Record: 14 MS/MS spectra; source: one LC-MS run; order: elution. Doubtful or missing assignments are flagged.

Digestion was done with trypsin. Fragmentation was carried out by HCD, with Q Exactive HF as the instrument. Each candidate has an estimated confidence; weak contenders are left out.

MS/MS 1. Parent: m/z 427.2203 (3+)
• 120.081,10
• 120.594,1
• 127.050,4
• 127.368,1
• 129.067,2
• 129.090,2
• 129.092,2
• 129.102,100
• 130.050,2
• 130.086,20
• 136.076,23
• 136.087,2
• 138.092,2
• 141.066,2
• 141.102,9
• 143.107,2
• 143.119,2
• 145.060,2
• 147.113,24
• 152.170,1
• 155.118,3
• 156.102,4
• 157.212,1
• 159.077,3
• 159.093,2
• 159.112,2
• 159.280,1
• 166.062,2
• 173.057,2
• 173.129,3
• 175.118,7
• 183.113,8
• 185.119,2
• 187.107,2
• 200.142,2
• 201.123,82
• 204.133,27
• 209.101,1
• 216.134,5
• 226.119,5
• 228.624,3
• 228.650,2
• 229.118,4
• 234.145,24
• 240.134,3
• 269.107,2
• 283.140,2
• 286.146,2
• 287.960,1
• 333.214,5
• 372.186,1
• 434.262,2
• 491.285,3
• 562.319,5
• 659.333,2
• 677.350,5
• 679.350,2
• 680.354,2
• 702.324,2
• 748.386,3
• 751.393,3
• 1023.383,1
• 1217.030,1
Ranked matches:
  DLGDKADAGTVSK selected as M+3 | 99%
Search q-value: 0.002 | Residues the ladder does not order: D1-L2, G3-K5
Matched peaks: 129.102 -> y1-18, 201.123 -> a2, 147.113 -> y1, 234.145 -> y2, 130.086 -> y1-17, 562.319 -> y6, 216.134 -> y2-18, 677.350 -> y7, 333.214 -> y3, 229.118 -> b2, 748.386 -> y8, 491.285 -> y5, 159.077 -> GT internal, 141.066 -> GT-18 internal, 173.057 -> GD internal, 434.262 -> y4, 159.112 -> VS-28 internal, 187.107 -> VS internal, 129.067 -> AG internal, 659.333 -> y7-18, 145.060 -> GD-28 internal, 372.186 -> GDKA internal

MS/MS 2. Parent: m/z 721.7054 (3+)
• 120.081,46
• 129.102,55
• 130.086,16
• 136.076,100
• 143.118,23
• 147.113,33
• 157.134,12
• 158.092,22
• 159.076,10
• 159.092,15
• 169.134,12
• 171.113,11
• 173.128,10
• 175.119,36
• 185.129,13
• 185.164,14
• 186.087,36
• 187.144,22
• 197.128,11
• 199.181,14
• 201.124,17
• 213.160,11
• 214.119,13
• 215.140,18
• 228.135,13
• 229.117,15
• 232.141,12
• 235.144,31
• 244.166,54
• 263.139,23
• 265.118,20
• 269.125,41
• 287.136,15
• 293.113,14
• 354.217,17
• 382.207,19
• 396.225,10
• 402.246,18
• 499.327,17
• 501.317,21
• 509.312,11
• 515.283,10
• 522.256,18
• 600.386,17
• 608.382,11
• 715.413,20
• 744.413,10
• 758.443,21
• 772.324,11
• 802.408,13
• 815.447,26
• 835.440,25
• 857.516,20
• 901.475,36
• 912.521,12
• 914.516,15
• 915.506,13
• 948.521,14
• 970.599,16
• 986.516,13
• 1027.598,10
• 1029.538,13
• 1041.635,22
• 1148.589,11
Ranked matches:
  VYTPGDKC[+57.0215]DVLVAMNPAALK selected as M+1 | 90%
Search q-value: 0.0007 | Residues the ladder does not order: V1-Y2, T3-V10, M14-N15, P16-L19
Matched peaks: 136.076 -> Imm-Y, 129.102 -> y1-18, 147.113 -> y1, 235.144 -> a2, 815.447 -> y8, 263.139 -> b2, 499.327 -> y5, 130.086 -> y1-17, 914.516 -> y9, 744.413 -> y7, 1027.598 -> y10

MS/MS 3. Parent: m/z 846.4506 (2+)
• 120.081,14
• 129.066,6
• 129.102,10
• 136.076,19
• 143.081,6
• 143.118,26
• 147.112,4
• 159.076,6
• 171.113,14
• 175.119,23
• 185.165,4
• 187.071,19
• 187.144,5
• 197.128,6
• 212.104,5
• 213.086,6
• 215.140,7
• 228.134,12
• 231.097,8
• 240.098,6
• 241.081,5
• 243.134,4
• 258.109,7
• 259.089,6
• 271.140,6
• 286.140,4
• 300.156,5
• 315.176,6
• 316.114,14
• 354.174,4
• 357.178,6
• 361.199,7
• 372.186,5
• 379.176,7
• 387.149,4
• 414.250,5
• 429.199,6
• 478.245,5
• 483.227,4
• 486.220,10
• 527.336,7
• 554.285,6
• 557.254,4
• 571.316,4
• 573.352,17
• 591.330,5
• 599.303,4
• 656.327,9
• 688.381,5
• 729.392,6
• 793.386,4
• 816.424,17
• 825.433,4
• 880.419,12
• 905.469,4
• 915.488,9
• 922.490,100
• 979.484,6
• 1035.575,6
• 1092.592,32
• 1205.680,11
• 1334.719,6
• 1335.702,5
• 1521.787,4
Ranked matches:
  AVGEELGIPHDLVWR selected as M+1 | 99%
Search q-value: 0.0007 | Residues the ladder does not order: A1-V2, L12-V13
Matched peaks: 922.490 -> y7, 1092.592 -> y9, 143.118 -> a2, 175.119 -> y1, 187.071 -> GE internal, 573.352 -> y4, 316.114 -> GEE internal, 171.113 -> b2, 228.134 -> b3, 1205.680 -> y10, 486.220 -> b5, 656.327 -> b7, 361.199 -> y2, 215.140 -> EL-28 internal, 357.178 -> b4, 1035.575 -> y8, 159.076 -> GE-28 internal, 429.199 -> GEEL internal, 1334.719 -> y11, 300.156 -> ELG internal, 688.381 -> y5, 825.433 -> y6, 599.303 -> b6, 243.134 -> EL internal, 905.469 -> y7-17, 286.140 -> VGE internal

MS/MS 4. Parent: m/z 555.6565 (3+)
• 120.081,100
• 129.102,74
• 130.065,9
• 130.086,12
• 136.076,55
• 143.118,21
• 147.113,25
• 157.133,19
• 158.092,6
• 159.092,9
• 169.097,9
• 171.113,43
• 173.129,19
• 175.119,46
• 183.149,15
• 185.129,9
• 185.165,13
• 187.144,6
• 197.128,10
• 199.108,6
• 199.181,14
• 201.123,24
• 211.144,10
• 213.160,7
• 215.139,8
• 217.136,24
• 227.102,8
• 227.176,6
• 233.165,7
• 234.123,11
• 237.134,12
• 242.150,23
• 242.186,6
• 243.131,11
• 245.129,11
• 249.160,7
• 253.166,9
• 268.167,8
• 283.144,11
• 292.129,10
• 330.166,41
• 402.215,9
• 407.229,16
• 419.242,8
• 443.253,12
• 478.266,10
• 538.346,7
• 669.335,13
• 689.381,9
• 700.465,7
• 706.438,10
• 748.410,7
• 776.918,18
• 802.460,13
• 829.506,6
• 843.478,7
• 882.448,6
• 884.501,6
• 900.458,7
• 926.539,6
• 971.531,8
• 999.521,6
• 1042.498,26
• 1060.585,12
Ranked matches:
  NFVLKPLMQIAPYK selected as M+3 | 60%
  another sequence or form | 40%
Matched peaks: 120.081 -> Imm-F, 129.102 -> y1-18, 136.076 -> Imm-Y, 147.113 -> y1, 407.229 -> y3, 1060.585 -> y9, 130.086 -> y1-17, 234.123 -> a2, 478.266 -> y4

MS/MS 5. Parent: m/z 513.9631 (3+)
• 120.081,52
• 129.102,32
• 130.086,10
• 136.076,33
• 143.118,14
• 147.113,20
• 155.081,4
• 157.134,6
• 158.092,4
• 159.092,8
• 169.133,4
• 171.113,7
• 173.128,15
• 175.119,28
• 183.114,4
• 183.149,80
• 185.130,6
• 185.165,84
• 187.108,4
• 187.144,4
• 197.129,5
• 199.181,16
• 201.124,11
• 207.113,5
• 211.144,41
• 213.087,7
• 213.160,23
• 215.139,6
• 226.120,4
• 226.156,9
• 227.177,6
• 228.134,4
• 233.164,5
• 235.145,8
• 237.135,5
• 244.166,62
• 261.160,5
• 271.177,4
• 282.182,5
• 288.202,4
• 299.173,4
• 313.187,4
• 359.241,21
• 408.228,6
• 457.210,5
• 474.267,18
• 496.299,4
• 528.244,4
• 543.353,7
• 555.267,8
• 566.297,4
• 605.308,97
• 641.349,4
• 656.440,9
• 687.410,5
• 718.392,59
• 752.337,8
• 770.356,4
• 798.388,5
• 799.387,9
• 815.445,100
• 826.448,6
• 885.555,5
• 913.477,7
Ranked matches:
  VHGGGFAGSILSVIPK selected as M+1 | 90%
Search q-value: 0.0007 | Residues the ladder does not order: V1-H2, G3-F6, A7-S9, S12-I14
Matched peaks: 244.166 -> y2, 120.081 -> Imm-F, 129.102 -> y1-18, 147.113 -> y1, 130.086 -> y1-17, 656.440 -> y6, 226.156 -> y2-18, 555.267 -> b6, 543.353 -> y5, 237.135 -> b2, 770.356 -> b9

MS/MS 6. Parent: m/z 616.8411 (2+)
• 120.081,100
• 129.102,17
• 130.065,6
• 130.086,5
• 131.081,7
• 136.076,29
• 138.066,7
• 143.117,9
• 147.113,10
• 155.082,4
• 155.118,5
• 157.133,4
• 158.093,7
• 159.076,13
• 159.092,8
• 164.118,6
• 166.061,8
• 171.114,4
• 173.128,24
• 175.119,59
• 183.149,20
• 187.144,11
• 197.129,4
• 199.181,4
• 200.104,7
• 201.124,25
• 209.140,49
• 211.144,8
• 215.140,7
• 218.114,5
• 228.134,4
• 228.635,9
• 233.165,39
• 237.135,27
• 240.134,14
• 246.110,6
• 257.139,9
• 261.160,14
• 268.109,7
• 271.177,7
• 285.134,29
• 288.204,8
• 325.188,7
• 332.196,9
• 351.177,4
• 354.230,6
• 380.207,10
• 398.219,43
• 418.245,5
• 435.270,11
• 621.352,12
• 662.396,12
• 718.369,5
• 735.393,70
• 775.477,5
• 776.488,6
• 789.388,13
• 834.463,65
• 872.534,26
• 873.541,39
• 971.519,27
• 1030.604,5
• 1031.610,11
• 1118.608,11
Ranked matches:
  LFHVNWFLR selected as M+1 | 99%
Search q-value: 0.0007 | Residues the ladder does not order: L1-F2
Matched peaks: 120.081 -> Imm-F, 735.393 -> y5, 834.463 -> y6, 175.119 -> y1, 209.140 -> HV-28 internal, 398.219 -> b3, 233.165 -> a2, 285.134 -> FH internal, 971.519 -> y7, 237.135 -> HV internal, 261.160 -> b2, 621.352 -> y4, 435.270 -> y3, 380.207 -> b3-18, 257.139 -> FH-28 internal, 159.092 -> Imm-W, 288.204 -> y2, 271.177 -> y2-17, 158.093 -> y1-17, 718.369 -> y5-17, 418.245 -> y3-17, 351.177 -> HVN internal

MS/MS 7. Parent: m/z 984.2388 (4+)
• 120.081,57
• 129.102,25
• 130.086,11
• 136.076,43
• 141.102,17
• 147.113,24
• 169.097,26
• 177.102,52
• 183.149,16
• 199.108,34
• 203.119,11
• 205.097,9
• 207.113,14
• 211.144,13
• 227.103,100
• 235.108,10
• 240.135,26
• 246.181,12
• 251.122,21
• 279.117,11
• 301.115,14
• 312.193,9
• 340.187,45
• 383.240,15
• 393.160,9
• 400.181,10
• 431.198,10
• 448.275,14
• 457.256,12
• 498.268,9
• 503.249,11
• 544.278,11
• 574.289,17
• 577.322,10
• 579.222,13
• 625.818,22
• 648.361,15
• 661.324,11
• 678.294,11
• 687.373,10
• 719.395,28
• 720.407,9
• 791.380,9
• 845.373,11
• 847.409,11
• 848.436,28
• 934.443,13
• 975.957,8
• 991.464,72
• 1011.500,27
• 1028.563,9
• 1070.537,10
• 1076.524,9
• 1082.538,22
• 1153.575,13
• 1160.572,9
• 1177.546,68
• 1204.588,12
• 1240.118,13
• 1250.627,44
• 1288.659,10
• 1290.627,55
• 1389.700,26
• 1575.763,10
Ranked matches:
  GFPEIYAIGDSAHFEQDGRPLPTIAPAAYEAAETTVK selected as M+1 | 85%
  another sequence or form | 15%
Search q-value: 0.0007 | Residues the ladder does not order: G1-F2, P3-E4, Y6-D17, G18-A25
Matched peaks: 120.081 -> Imm-F, 177.102 -> a2, 340.187 -> PEI internal, 1250.627 -> y12, 136.076 -> Imm-Y, 719.395 -> y7, 848.436 -> y8, 1011.500 -> y9, 240.135 -> APA internal, 129.102 -> y1-18, 147.113 -> y1, 625.818 -> y12^2+, 1082.538 -> y10, 574.289 -> PEIYA internal, 648.361 -> y6, 301.115 -> QDG internal, 448.275 -> y4, 1153.575 -> y11, 246.181 -> y2, 503.249 -> PEIY internal, 130.086 -> y1-17, 544.278 -> b5, 687.373 -> PEIYAI internal, 577.322 -> y5, 431.198 -> b4, 1028.563 -> y20^2+, 205.097 -> b2, 312.193 -> LPT internal

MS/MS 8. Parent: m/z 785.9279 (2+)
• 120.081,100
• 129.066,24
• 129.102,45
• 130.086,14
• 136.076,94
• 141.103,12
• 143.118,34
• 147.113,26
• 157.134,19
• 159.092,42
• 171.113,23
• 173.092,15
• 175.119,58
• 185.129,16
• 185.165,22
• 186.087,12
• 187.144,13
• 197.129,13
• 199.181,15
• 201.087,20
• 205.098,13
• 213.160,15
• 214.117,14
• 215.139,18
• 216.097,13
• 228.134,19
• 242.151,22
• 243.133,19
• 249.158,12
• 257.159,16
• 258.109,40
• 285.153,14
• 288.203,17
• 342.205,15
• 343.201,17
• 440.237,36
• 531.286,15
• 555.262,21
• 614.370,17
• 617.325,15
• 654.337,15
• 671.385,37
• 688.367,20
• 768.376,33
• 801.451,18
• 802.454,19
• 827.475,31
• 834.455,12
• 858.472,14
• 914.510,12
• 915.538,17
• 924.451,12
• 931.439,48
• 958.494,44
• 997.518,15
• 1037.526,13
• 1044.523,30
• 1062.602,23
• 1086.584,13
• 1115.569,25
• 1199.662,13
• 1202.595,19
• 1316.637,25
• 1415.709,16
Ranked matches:
  AEGILEVLQNDIQK selected as M+1 | 90%
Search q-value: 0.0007 | Residues the ladder does not order: A1-E2, E6-V7, L8-Q9, N10-Q13
Matched peaks: 129.102 -> y1-18, 258.109 -> b3, 147.113 -> y1, 201.087 -> b2, 257.159 -> y2-18, 617.325 -> y5, 173.092 -> a2, 130.086 -> y1-17, 858.472 -> y7, 1086.584 -> y9, 1199.662 -> y10

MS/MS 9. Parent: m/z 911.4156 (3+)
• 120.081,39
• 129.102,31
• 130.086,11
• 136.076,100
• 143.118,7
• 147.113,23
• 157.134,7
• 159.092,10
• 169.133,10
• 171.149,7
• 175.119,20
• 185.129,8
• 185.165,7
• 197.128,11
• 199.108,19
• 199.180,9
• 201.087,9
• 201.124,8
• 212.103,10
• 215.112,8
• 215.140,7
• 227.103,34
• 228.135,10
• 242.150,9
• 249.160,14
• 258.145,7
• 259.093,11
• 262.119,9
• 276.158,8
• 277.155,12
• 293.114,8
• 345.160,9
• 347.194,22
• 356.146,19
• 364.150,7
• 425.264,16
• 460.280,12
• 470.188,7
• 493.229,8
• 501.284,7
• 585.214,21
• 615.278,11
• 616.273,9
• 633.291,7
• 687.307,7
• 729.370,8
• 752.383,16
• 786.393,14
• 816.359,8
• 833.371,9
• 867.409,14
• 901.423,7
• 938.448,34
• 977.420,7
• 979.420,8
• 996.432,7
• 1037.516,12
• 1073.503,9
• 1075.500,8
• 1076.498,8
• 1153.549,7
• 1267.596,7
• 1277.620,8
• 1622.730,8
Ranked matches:
  EEFNLAEYLPEENDVADYEIAEK selected as M+2 | 95%
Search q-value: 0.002 | Residues the ladder does not order: F3-L5, A6-E7, L9-D14, Y18-E19
Matched peaks: 136.076 -> Imm-Y, 120.081 -> Imm-F, 938.448 -> y8, 227.103 -> PE internal, 129.102 -> y1-18, 147.113 -> y1, 347.194 -> y3, 585.214 -> PEEND internal, 199.108 -> PE-28 internal, 356.146 -> PEE internal, 752.383 -> y6, 249.160 -> YL-28 internal, 867.409 -> y7, 277.155 -> YL internal, 1037.516 -> y9, 460.280 -> y4, 615.278 -> b5-18, 259.093 -> b2, 130.086 -> y1-17, 228.135 -> NL internal, 833.371 -> b7, 262.119 -> FN internal, 201.087 -> AE internal, 293.114 -> EY internal, 276.158 -> y2, 185.129 -> LA internal, 996.432 -> b8, 157.134 -> LA-28 internal, 687.307 -> b6-17, 258.145 -> y2-18, 470.188 -> PEEN internal, 633.291 -> b5, 364.150 -> AEY internal

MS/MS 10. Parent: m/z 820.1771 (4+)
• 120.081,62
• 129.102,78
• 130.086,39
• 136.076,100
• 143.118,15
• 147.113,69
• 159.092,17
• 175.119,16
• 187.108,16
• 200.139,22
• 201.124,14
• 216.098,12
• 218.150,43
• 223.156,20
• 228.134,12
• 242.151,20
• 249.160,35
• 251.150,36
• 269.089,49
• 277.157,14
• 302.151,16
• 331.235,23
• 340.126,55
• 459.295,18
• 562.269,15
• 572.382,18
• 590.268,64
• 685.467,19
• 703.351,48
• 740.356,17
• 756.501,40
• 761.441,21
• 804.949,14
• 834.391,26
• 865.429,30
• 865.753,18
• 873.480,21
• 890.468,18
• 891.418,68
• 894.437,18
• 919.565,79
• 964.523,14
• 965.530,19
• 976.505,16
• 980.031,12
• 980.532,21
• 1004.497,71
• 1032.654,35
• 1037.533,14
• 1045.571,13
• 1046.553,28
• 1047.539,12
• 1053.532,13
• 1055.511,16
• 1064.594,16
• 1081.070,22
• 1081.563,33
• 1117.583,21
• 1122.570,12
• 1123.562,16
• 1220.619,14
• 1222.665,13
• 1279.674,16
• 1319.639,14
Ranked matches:
  N[-17.0265]NGALHLMGLLSDGGVHSHNTHLYALLQLAK | 35%
  NN[-17.0265]GALHLMGLLSDGGVHSHNTHLYALLQLAK | 35%
  another sequence or form | 30%
The doubt is over which residue is modified.
Matched peaks (best match): 136.076 -> Imm-Y, 919.565 -> y8, 129.102 -> y1-18, 1004.497 -> b10, 147.113 -> y1, 891.418 -> b9, 590.268 -> b6, 340.126 -> b4, 269.089 -> b3, 703.351 -> b7, 218.150 -> y2, 756.501 -> y7, 130.086 -> y1-17, 251.150 -> LH internal, 249.160 -> LY-28 internal, 1032.654 -> y9, 1081.563 -> y20^2+ isotope, 834.391 -> b8, 331.235 -> y3, 200.139 -> y2-18, 1081.070 -> y20^2+, 761.441 -> y13^2+, 1117.583 -> b11, 873.480 -> y15^2+, 980.532 -> y18^2+ isotope, 223.156 -> LH-28 internal, 242.151 -> LQ internal, 685.467 -> y6, 572.382 -> y5, 459.295 -> y4, 1279.674 -> y24-17^2+, 976.505 -> a10, 804.949 -> y14^2+, 1319.639 -> b13, 1037.533 -> y19^2+, 201.124 -> y2-17, 277.157 -> LY internal, 1222.665 -> y23^2+, 216.098 -> NT internal, 980.031 -> y18^2+

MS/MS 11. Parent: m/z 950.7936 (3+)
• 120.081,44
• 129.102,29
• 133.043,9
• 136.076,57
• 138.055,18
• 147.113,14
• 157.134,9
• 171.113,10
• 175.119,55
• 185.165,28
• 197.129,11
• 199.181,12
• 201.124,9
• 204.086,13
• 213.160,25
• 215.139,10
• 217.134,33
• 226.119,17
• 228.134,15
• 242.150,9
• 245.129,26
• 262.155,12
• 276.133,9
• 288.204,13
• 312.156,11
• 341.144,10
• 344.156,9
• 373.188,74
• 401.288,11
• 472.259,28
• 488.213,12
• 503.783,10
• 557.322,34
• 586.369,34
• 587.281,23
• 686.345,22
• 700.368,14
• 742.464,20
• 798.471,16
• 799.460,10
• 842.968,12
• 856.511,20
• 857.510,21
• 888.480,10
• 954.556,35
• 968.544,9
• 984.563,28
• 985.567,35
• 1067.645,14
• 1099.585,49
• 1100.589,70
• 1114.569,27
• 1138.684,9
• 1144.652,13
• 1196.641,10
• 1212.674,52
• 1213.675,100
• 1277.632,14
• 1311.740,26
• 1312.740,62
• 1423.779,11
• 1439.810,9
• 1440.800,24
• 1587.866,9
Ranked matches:
  EALC[+57.0215]NSLQSYADAC[+57.0215]QALGVQIPVWR selected as M+1 | 75%
  EALC[+57.0215]N[+0.9840]SLQSYADAC[+57.0215]QALGVQIPVWR | 10%
  another sequence or form | 15%
The extra dalton could be deamidation or an isotope peak.
Matched peaks (best match): 136.076 -> Imm-Y, 175.119 -> y1, 954.556 -> y8, 557.322 -> y4, 798.471 -> y6, 1067.645 -> y9, 133.043 -> Imm-C(cam), 1138.684 -> y10

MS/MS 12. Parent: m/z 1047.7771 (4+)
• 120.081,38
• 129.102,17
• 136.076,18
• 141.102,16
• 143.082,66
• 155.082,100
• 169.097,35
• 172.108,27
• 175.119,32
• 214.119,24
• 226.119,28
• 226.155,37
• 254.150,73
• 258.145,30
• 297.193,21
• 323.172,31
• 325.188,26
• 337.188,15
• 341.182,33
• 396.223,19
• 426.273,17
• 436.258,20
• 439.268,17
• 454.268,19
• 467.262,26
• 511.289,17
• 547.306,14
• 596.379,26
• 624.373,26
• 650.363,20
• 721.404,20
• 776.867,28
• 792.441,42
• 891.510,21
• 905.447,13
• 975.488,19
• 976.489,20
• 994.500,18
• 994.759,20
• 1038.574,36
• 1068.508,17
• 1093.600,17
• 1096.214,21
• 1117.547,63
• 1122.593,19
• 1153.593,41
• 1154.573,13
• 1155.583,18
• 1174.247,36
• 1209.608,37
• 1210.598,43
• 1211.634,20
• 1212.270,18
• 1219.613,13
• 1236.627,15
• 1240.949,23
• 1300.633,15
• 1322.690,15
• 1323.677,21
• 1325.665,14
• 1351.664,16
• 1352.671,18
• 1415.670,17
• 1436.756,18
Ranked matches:
  AAAPGVSLGLPAISEQDRNDIIFGIEHDM[+15.9949]DFVAASFIQR selected as M+1 | 85%
  another sequence or form | 15%
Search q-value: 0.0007 | Residues the ladder does not order: P4-V6, S7-L8, G9-L10, P11-E26, S35-Q38
Matched peaks: 254.150 -> PGV internal, 143.082 -> b2, 1117.547 -> y29^3+, 792.441 -> y7, 1153.593 -> y10, 120.081 -> Imm-F, 1174.247 -> y31^3+, 1038.574 -> y9, 341.182 -> PGVS internal, 175.119 -> y1, 258.145 -> SLG internal, 776.867 -> y13^2+, 226.119 -> APG internal, 467.262 -> b6, 325.188 -> APGV internal, 214.119 -> b3, 1240.949 -> y33^3+, 891.510 -> y8, 650.363 -> y5, 721.404 -> y6, 454.268 -> PGVSL internal, 1352.671 -> y12-64 isotope, 439.268 -> a6, 511.289 -> PGVSLG internal, 1415.670 -> y12, 1351.664 -> y12-64, 1300.633 -> y11

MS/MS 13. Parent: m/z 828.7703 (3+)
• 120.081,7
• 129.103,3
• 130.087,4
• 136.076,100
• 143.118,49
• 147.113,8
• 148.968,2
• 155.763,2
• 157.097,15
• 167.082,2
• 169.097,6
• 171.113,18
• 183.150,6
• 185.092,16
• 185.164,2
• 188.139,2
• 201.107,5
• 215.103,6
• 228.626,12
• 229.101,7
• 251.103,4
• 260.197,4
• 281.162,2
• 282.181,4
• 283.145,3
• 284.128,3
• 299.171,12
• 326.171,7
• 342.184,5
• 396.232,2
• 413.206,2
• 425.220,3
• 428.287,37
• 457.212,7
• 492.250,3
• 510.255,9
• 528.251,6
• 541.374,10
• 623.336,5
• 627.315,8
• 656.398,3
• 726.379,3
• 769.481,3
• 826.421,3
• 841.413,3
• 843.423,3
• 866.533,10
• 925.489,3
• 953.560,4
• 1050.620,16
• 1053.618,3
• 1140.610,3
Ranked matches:
  GIQPMLDAVVDYMPSPLDIPAIK selected as M+1 | 99%
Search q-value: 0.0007 | Residues the ladder does not order: G1-I2, P4-A8, V10-M13, P20-A21
Matched peaks: 136.076 -> Imm-Y, 143.118 -> a2, 428.287 -> y4, 171.113 -> b2, 185.092 -> PS internal, 1050.620 -> y10, 157.097 -> PS-28 internal, 299.171 -> b3, 541.374 -> y5, 866.533 -> y8, 510.255 -> PSPLD internal, 627.315 -> PMLDAV internal, 147.113 -> y1, 326.171 -> PLD internal, 457.212 -> PMLD internal, 229.101 -> PM internal, 169.097 -> PA internal, 215.103 -> VD internal, 528.251 -> PMLDA internal, 201.107 -> PM-28 internal, 342.184 -> PML internal, 260.197 -> y2, 953.560 -> y9, 282.181 -> IPA internal, 130.087 -> y1-17, 656.398 -> y6, 129.103 -> y1-18, 925.489 -> b9, 769.481 -> y7, 826.421 -> b8, 281.162 -> b3-18, 413.206 -> SPLD internal, 167.082 -> PS-18 internal

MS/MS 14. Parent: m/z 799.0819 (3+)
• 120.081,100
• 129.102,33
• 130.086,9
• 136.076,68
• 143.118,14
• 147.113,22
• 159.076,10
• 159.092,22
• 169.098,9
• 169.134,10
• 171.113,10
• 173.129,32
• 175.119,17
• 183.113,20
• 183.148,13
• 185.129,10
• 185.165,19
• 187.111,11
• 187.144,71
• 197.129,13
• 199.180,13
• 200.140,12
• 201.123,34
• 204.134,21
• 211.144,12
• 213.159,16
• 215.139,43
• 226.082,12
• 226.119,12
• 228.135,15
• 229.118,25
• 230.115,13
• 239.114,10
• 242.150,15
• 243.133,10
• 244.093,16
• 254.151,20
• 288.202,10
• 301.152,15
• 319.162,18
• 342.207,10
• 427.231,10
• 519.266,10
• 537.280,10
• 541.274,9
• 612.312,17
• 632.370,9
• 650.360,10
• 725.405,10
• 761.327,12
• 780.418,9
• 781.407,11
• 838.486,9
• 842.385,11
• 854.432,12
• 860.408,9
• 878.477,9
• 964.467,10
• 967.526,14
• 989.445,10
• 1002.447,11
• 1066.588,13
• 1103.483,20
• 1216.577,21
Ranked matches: not identified